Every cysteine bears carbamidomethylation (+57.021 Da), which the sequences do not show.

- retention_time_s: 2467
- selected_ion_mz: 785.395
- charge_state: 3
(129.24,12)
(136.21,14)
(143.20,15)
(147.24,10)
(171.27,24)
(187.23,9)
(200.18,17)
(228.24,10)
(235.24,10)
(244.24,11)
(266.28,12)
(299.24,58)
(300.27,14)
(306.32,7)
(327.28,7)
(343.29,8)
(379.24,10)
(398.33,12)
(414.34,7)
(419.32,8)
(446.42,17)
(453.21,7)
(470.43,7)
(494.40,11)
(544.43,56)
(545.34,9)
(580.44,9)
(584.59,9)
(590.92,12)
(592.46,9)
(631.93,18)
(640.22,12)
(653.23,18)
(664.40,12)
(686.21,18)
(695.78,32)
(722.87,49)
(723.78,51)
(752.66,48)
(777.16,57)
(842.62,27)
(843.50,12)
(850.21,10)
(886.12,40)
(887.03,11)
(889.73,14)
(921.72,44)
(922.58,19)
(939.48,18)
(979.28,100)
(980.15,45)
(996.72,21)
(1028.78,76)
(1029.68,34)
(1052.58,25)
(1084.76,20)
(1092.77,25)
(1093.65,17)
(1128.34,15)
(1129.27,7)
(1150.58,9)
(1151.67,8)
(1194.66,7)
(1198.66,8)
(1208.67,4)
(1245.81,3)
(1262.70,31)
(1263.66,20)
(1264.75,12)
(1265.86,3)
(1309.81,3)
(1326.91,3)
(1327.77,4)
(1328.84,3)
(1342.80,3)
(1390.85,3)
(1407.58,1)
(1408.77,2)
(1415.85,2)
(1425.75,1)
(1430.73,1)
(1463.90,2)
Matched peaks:
379.24,y3
494.40,y4
939.48,y8
470.43,y8 2+
1052.58,y9
1262.70,y11
631.93,y11 2+
1390.85,y12
695.78,y12 2+
842.62,y15 2+
886.12,y16 2+
921.72,y17 2+
979.28,y18 2+
1028.78,y19 2+
686.21,y19 3+
1128.34,y21 2+
752.66,y21 3+
171.27,b2
299.24,b3
398.33,b4
414.34,b9 2+
1415.85,b14
143.20,a2
1092.77,y20 2+ or b11
1263.66,y11 iso1
Possible peptides:
1. VAQVDASGVHKPLICGLDDM(+15.99)GR, near certain
Elemental formula: C98H164N30O33S2; Calculated monoisotopic mass: 2353.1519 Da; Backbone bonds with an ion: 14 of 21; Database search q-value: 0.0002; Neutral mass: 2353.163 Da

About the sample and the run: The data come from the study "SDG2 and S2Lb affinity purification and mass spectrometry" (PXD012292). The material is from Arabidopsis thaliana. Conditions of this sample: material: seedlings; time: 10 days old. Enzyme: trypsin. The instrument used was Orbitrap Fusion. The fragment scans are low resolution (about ±0.5 m/z).